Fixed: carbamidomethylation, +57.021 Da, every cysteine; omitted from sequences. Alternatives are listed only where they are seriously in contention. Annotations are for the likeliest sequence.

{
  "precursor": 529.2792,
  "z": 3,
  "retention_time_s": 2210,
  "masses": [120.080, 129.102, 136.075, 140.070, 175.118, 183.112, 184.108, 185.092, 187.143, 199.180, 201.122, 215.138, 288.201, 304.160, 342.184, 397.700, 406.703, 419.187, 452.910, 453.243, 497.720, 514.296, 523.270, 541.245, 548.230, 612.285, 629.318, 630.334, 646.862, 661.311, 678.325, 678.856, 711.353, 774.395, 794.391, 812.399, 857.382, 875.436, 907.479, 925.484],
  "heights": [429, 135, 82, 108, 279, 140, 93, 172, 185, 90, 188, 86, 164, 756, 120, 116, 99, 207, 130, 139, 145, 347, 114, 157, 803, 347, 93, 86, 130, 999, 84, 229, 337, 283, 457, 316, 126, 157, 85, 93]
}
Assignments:
175.118 y1
288.201 y2
514.296 y4
629.318 y5
630.334 y10^2+
678.856 y11^2+
452.910 y11^3+
612.285 y5-NH3
646.862 y11-CH4SO^2+
523.270 prec-H2O^3+
453.243 y11^3+ M+1
Sequences that fit:
- QTPLEM(+15.99)LKDPELR (confidence 0.99)
Modified residues: oxidation on M6 | Molecular formula: C68H116N18O23S | Explained intensity: 23% | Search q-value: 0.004 | Protein's organism: Caenorhabditis elegans | Neutral mass: 1584.816 Da

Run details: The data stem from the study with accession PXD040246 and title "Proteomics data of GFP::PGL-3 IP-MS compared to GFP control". The specimen is from Caenorhabditis elegans. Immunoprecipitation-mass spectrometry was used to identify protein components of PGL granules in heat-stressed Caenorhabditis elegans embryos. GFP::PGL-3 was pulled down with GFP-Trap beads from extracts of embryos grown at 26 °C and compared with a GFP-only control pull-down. The sample: material: embryos; treatment: heat stress (26 °C); extract: GFP-Trap immunoprecipitation. Enzymatic digestion was performed using trypsin. The fragmentation method was HCD, and the measurements were made on Orbitrap Exploris 480.